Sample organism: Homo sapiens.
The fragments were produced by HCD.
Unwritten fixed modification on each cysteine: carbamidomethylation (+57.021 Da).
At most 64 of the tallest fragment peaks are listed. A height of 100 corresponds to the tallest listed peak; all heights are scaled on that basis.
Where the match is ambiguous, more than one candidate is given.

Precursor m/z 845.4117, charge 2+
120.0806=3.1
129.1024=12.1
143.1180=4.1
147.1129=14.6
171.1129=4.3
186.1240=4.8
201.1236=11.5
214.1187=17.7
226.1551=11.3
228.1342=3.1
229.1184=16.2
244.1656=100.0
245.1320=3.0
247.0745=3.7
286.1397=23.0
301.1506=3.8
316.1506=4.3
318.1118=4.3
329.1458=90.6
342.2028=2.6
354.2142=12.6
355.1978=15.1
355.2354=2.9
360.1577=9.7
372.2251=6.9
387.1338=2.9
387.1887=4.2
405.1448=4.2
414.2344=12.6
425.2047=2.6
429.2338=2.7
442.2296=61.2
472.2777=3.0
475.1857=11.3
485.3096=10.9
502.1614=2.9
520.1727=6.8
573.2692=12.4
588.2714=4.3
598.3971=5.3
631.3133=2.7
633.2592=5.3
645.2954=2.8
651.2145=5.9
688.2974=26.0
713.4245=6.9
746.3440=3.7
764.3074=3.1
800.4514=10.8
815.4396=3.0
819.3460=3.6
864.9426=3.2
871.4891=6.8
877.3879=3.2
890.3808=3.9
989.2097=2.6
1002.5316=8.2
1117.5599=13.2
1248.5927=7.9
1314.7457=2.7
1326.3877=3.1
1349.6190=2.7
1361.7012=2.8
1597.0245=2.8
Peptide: [+43.0058]-GIDLMDMASDILQPK (99%)
Monoisotopic mass: 1688.8113 Da
Backbone bonds with an ion: 13 of 14
Order taken from the database: G1-I2
Interpreted peaks:
120.0806=3.1 [?]
129.1024=12.1 [y1-H2O]
143.1180=4.1 [?]
147.1129=14.6 [y1]
171.1129=4.3 [?]
186.1240=4.8 [a2]
201.1236=11.5 [int(ID-CO)]
214.1187=17.7 [b2]
226.1551=11.3 [y2-H2O]
228.1342=3.1 [?]
229.1184=16.2 [int(ID)]
244.1656=100.0 [y2]
245.1320=3.0 [int(LM)]
247.0745=3.7 [int(MD)]
286.1397=23.0 [?]
301.1506=3.8 [a3]
316.1506=4.3 [int(SDI)]
318.1118=4.3 [int(DMA)]
329.1458=90.6 [b3]
342.2028=2.6 [int(IDL)]
354.2142=12.6 [y3-H2O]
355.1978=15.1 [y3-NH3]
355.2354=2.9 [int(ILQ)]
360.1577=9.7 [int(DLM)]
372.2251=6.9 [y3]
387.1338=2.9 [?]
387.1887=4.2 [int(ASDI)]
405.1448=4.2 [int(DMAS)]
414.2344=12.6 [a4]
425.2047=2.6 [?]
429.2338=2.7 [int(SDIL)]
442.2296=61.2 [b4]
472.2777=3.0 [?]
475.1857=11.3 [int(DLMD)]
485.3096=10.9 [y4]
502.1614=2.9 [?]
520.1727=6.8 [?]
573.2692=12.4 [b5]
588.2714=4.3 [?]
598.3971=5.3 [y5]
631.3133=2.7 [?]
633.2592=5.3 [?]
645.2954=2.8 [?]
651.2145=5.9 [?]
688.2974=26.0 [b6]
713.4245=6.9 [y6]
746.3440=3.7 [?]
764.3074=3.1 [?]
800.4514=10.8 [y7]
815.4396=3.0 [?]
819.3460=3.6 [b7]
864.9426=3.2 [?]
871.4891=6.8 [y8]
877.3879=3.2 [?]
890.3808=3.9 [b8]
989.2097=2.6 [?]
1002.5316=8.2 [y9]
1117.5599=13.2 [y10]
1248.5927=7.9 [y11]
1314.7457=2.7 [?]
1326.3877=3.1 [?]
1349.6190=2.7 [?]
1361.7012=2.8 [?]
1597.0245=2.8 [?]